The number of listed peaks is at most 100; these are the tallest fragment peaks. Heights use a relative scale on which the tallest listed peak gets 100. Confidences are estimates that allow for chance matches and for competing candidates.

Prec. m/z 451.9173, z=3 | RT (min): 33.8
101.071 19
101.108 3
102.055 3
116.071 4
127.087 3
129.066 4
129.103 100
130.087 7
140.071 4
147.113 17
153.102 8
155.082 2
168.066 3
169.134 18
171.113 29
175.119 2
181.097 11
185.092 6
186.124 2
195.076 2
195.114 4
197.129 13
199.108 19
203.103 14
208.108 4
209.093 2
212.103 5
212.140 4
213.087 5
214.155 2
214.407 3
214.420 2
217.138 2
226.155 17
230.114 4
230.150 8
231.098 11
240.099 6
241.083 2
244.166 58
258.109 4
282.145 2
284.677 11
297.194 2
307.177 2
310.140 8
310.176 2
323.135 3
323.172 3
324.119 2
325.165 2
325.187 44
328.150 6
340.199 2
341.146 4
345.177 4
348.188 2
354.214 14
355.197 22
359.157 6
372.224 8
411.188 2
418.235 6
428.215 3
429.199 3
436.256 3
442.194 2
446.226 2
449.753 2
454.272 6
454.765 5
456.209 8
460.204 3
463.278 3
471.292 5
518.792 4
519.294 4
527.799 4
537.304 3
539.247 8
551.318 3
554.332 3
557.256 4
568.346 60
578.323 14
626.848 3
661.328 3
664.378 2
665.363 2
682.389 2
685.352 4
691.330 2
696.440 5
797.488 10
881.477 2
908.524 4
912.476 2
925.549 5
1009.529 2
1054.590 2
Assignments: y(1) +K 147.113 | y(2) +P 244.166 | y(3) +Q 372.224 | y(4) +V 471.292 | y(5) +P 568.346 | y(5)^2 284.677 | y(6) +K 696.440 | y(7) +T 797.488 | y(8) +Q 925.549 | y(8)^2 463.278 | y(9) +E 1054.590 | y(9)^2 527.799 | y(10)^2 +T 578.323 | y(11)^2 +P 626.848 | y(11)^3 418.235 | b(2) +TP 199.108 | b(4) +TE 429.199 | b(5) +Q 557.256 | y(1)-H2O 129.103 | y(1)-NH3 130.087 | y(2)-H2O 226.155 | y(3)-H2O 354.214 | y(3)-NH3 355.197 | y(5)-NH3 551.318 | y(8)-NH3 908.524 | y(8)-NH3^2 454.765 | y(9)-H2O^2 518.792 | b(2)-H2O 181.097 | b(3)-H2O 282.145 | b(4)-H2O 411.188 | b(5)-H2O 539.247 | a(2) 171.113 | internal PV-CO 169.134 | internal PV 197.129 | internal TE-CO 203.103 | internal QT-H2O 212.103 | internal TK-H2O 212.140 | internal TE-H2O 213.087 | internal QT 230.114 | internal TK 230.150 | internal TE 231.098 | internal EQ-H2O 240.099 | internal EQ 258.109 | internal PTE-H2O 310.140 | internal PVQ 325.187 | internal PTE 328.150 | internal TEQ-H2O 341.146 | internal TEQ 359.157 | internal PTEQ 456.209 | internal TEQT 460.204 | internal PTEQTK 685.352 | Q immonium 101.071 | K immonium 101.108 | E immonium 102.055 | y(9)-H2O^2 isotope 519.294
Assignment: TPTEQTKPVQPK
How sure: 99%
Other contenders: none close
Bonds covered: 11 of 11
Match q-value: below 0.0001
Measured neutral mass: 1352.730 Da

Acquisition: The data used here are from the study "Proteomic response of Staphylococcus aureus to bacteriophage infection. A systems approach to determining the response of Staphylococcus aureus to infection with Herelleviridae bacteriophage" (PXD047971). The sample was taken from Staphylococcus aureus. Sample details: strain: SA191REV (sequence type 239); material: cells; medium: LB. Enzyme used for proteolysis: trypsin. Recorded on Q Exactive HF.